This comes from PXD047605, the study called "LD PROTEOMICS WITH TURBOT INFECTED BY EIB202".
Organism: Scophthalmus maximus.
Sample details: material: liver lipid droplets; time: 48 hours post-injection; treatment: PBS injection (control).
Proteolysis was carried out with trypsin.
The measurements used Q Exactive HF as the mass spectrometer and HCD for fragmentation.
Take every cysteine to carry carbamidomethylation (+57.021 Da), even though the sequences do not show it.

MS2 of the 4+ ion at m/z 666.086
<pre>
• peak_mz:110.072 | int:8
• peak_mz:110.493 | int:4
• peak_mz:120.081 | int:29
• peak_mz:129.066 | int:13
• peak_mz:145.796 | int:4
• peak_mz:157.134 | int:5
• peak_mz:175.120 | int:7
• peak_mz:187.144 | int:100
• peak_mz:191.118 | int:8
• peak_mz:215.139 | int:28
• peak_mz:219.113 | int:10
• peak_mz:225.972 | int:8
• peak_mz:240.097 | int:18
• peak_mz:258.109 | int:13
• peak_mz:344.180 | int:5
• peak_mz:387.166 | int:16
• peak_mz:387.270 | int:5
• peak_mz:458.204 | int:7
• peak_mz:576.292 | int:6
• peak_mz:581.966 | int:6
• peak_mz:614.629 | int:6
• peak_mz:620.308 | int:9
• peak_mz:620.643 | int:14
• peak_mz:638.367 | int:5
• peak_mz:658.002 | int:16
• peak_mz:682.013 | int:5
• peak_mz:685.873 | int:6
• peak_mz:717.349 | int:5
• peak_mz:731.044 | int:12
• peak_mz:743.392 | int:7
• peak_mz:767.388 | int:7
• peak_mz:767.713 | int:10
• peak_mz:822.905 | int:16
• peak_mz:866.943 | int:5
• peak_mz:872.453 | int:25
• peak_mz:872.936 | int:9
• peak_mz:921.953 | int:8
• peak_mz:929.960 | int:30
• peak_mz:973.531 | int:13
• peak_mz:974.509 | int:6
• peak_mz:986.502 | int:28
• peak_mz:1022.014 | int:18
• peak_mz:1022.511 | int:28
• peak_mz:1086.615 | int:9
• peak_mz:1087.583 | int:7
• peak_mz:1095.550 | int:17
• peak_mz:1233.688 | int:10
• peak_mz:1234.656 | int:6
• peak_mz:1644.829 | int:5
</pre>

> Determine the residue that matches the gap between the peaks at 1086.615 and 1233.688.
Gap: 147.073 | Match: phenylalanine (F) | Residue mass: 147.068

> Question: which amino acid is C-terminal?
R = arginine.

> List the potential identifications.
TIEQFALDVCNHFLTSFNHVLR (prob. 99%)

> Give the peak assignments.
- imm. H, 110.07
- imm. F, 120.08
- y1, 175.12
- a2, 187.14
- internal FA-CO, 191.12
- b2, 215.14
- internal FA, 219.11
- internal EQ-H2O, 240.10
- internal EQ, 258.11
- b3, 344.18
- y3, 387.27
- y14³⁺, 581.97
- y15³⁺, 620.31
- y15³⁺ 13C, 620.64
- y5, 638.37
- y16³⁺, 658.00
- y11²⁺, 685.87
- y13²⁺, 822.91
- y14²⁺, 872.45
- y15²⁺, 929.96
- y8, 973.53
- y16²⁺, 986.50
- y17²⁺, 1022.01
- y17²⁺ 13C, 1022.51
- y9, 1086.62
- y18²⁺, 1095.55
- y10, 1233.69
- y13, 1644.83

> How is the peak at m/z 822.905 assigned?
The ion y13²⁺ gives the peak at m/z 822.905; it corresponds to the last 13 residues (CNHFLTSFNHVLR), charge 2+.